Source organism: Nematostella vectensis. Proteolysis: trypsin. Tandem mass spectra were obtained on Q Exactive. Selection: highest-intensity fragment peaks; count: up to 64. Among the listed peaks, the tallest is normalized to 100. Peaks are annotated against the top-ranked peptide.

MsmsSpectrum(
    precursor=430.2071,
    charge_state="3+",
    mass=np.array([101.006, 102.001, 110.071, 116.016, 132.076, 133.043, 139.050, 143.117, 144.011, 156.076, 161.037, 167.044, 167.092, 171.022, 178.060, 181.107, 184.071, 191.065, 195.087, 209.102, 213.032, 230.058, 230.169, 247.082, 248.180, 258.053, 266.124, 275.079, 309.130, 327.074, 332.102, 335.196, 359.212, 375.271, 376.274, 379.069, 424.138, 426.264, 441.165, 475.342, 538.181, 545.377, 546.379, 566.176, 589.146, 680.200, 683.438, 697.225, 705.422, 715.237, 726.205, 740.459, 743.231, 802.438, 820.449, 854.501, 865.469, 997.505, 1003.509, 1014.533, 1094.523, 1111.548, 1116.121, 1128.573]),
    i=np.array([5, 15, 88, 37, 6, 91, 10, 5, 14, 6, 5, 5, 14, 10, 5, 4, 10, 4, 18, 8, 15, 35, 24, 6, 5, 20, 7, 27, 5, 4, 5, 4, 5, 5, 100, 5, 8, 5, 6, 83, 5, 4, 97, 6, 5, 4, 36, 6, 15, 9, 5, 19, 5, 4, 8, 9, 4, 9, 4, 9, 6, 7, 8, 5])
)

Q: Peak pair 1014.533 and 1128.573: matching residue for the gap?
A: They sit 114.040 apart, and that matches asparagine (N) (residue mass 114.043).

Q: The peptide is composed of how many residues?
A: Length: 9 residues.

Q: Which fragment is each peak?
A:
376.274: y1
546.379: y3
133.043: a1
110.071: H immonium
475.342: y2
683.438: y4
275.079: b2
230.169: intact tag
258.053: b2-NH3
740.459: y5
195.087: internal GH
167.092: internal GH-CO
715.237: a6
997.505: y7-NH3
1014.533: y7
854.501: y6
209.102: internal HA
266.124: internal GHA
1111.548: y8-NH3
247.082: a2
309.130: internal NGH
589.146: b5-NH3
332.102: internal C[Carbamidomethyl]NG
1128.573: y8
726.205: b6-NH3
743.231: b6
181.107: internal HA-CO

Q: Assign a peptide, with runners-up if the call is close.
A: C[Carbamidomethyl]NC[Carbamidomethyl]NGHAVK[TMT6plex] - almost certain, 99%

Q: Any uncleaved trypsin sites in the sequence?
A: No, none.

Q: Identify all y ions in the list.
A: y1, y2, y3, y4, y5, y6, y7 and y8.

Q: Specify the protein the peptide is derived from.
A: Laminin subunit beta-1 (NEMVEDRAFT_v1g187372, A7S9X8), residues 320 to 328.